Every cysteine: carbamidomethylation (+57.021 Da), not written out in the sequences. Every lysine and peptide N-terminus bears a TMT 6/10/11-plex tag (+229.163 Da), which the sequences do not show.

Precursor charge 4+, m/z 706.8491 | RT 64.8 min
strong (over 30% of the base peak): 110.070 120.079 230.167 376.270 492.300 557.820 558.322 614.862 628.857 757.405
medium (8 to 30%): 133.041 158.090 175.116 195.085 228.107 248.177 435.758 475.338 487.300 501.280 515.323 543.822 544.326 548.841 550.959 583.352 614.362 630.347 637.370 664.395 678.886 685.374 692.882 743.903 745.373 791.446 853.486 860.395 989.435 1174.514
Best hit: LREIELLCQEHGQEN[Deamidated]DDLVQR
Confidence in the match: 0.99
Theoretical neutral mass: 2823.4024 Da
Precursor error: -12.4 ppm
Intensity explained: 51%
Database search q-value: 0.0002
Observed mass: 2823.367 Da
Order not shown by the fragments: L1-E5, G12-Q13, L18-Q20
Marked peaks: 110.070 is immonium H, 133.041 is immonium C(cam), 158.090 is y1-NH3, 175.116 is y1, 195.085 is int(HG), 230.167 is whole tag, 435.758 is b5++, 492.300 is b6++, 515.323 is y4, 548.841 is b7++, 550.959 is b11+++, 628.857 is b8++, 630.347 is y5, 692.882 is b9++, 745.373 is y6, 757.405 is b10++, 853.486 is b5-NH3, 860.395 is y7, 989.435 is y8, 1174.514 is y10

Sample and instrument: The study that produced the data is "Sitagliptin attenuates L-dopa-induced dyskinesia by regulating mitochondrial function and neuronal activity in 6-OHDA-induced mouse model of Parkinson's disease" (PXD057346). Derived from Mus musculus. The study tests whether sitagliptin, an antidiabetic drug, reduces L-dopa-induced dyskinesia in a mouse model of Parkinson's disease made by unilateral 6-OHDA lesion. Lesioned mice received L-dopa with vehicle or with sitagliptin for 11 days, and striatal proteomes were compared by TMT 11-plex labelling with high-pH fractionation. Conditions of this sample: run type: fraction series; material: striatum; mixed conditions: vehicle + L-dopa and sitagliptin + L-dopa; fraction: fraction 09. The sample was digested using trypsin. Precursors were fragmented using HCD; instrument: Orbitrap Exploris 240.